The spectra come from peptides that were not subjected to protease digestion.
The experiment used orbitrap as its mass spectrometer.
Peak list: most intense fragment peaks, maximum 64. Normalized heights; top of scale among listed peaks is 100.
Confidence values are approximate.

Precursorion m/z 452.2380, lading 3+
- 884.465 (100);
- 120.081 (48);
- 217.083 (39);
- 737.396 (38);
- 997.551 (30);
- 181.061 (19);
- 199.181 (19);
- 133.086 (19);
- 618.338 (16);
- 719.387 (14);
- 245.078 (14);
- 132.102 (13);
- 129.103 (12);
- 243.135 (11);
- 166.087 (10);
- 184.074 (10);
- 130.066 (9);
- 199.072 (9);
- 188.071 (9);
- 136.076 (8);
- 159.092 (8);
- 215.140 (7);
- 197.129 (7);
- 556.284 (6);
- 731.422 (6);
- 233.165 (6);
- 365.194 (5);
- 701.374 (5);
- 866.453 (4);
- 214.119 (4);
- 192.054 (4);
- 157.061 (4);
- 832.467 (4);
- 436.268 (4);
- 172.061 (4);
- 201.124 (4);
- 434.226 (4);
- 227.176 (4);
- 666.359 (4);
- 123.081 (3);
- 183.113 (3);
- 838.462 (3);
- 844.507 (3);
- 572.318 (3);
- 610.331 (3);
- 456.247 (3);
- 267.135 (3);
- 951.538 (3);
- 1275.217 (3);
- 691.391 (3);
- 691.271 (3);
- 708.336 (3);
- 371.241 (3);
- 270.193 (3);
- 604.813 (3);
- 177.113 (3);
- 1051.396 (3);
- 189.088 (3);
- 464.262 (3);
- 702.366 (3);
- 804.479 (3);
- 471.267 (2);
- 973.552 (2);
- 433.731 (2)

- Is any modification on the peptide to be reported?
  No reportable modification.

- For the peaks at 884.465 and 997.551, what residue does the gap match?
  Subtraction gives 113.086, which matches the residue mass of leucine or isoleucine (L/I) (113.084).

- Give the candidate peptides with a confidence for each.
  DELIFARKDTF [99%]

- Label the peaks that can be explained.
  166.087	y1
267.135	y2
666.359	y5
737.396	y6
884.465	y7
997.551	y8
245.078	b2
973.552	b8
719.387	y6-H2O
866.453	y7-H2O
433.731	y7-H2O²⁺
434.226	y7-NH3²⁺
217.083	a2
199.181	LI-CO internal
215.140	EL-CO internal
227.176	LI internal
243.135	EL internal
471.267	ARKD internal
120.081	immonium F

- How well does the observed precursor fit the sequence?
  The computed m/z is 452.2382; the error is therefore -0.5 ppm.

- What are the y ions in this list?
  y1, y2, y5, y6, y7 and y8.

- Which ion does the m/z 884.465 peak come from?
  Peak m/z 884.465 -> y7: the last 7 residues (FARKDTF), charge 1+.